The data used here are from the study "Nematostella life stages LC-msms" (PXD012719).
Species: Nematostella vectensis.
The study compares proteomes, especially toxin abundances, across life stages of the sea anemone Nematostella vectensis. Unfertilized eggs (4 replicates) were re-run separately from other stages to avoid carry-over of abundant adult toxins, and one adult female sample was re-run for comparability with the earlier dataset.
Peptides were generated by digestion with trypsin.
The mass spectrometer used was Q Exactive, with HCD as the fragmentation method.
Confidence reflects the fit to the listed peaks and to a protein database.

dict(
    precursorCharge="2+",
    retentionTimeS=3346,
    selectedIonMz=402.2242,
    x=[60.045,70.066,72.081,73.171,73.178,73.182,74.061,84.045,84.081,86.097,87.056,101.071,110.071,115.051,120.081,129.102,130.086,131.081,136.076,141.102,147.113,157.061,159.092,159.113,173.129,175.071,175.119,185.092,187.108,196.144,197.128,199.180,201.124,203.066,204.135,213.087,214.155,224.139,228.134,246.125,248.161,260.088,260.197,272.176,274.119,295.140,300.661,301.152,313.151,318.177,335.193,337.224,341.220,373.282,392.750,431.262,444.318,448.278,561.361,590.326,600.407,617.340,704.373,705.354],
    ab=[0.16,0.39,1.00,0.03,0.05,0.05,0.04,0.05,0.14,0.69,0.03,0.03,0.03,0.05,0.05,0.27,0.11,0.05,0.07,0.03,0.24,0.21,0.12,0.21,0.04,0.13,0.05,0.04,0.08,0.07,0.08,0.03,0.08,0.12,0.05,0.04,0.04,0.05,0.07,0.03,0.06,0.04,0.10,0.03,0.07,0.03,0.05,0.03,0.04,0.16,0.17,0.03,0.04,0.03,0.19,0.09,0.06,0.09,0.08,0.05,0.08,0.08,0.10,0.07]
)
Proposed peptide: VSWINGK
Confidence: 98%
Modified residues: none; Theoretical neutral mass: 802.4337 Da; Error: +0.1 ppm; Intensity explained: 55%; Backbone bonds with an ion: 6 of 6; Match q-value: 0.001; Cleavage: one end was not made by the enzyme; Order not shown by the fragments: none
Ions assigned: immonium V = 72.081, immonium L/I = 86.097, y1-H2O = 129.102, y1 = 147.113, a2 = 159.113, immonium S = 60.045, y3 = 318.177, immonium K-NH3 = 84.081, immonium W = 159.092, y1-NH3 = 130.086, y6 = 704.373, y4 = 431.262, y5 = 617.340, b2 = 187.108, int IN = 228.134, int SW = 274.119, y5-NH3++ = 300.661, y2 = 204.135, int SW-CO = 246.125, y3-NH3 = 301.152, immonium N = 87.056